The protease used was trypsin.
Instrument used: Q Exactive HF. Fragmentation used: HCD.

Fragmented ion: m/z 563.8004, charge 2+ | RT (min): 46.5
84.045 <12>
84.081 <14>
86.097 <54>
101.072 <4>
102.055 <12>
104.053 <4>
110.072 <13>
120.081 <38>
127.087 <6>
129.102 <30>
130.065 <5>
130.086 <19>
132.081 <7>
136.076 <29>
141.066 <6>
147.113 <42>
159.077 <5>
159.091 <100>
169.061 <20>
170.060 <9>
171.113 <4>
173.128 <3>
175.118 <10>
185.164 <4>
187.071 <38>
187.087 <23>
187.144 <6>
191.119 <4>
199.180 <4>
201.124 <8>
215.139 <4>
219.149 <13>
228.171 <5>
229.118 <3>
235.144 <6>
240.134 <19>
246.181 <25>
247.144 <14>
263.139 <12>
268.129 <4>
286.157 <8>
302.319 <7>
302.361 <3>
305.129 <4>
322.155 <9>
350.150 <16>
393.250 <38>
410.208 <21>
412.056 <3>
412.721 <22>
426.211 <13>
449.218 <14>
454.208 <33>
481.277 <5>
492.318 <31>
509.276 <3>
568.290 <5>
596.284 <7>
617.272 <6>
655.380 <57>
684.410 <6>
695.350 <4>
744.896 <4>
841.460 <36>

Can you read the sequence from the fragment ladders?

The 2+ precursor at m/z 563.8004 corresponds to a neutral mass of 1125.586 Da.

y series | from C-terminus | start H2O + H+ (19.018):
y1 147.113: +128.095 = K
y2 246.181: +99.068 = V
y3 393.250: +147.069 = F
y4 492.318: +99.068 = V
y5 655.380: +163.062 = Y
y6 841.460: +186.080 = W
Delta (MH+ - last y): 285.13 = a gap that fits E + R, or V + W (order open)

These singly charged ions give only part of the sequence: [285.13 Da]WYVFVK.

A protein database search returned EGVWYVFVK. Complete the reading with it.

285.13 Da is EGV, whose residues add up to 285.132.
Its calculated mass is 1125.586 Da, and the precursor gives 1125.586.

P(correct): 0.99
Fragment ions: 84.045 -> imm. E-18, 84.081 -> imm. K-17, 102.055 -> a1, 120.081 -> imm. F, 129.102 -> y1-18, 130.086 -> y1-17, 136.076 -> imm. Y, 147.113 -> y1, 159.077 -> a2, 159.091 -> imm. W, 169.061 -> b2-18, 187.071 -> b2, 219.149 -> int(VF-28), 228.171 -> y2-18, 235.144 -> int(YV-28), 246.181 -> y2, 247.144 -> int(VF), 263.139 -> int(YV), 268.129 -> b3-18, 286.157 -> int(VW), 322.155 -> int(WY-28), 350.150 -> int(WY), 393.250 -> y3, 410.208 -> int(YVF), 412.721 -> y6-17^2+, 449.218 -> int(VWY), 454.208 -> b4-18, 492.318 -> y4, 509.276 -> int(YVFV), 596.284 -> int(WYVF), 617.272 -> b5-18, 655.380 -> y5, 841.460 -> y6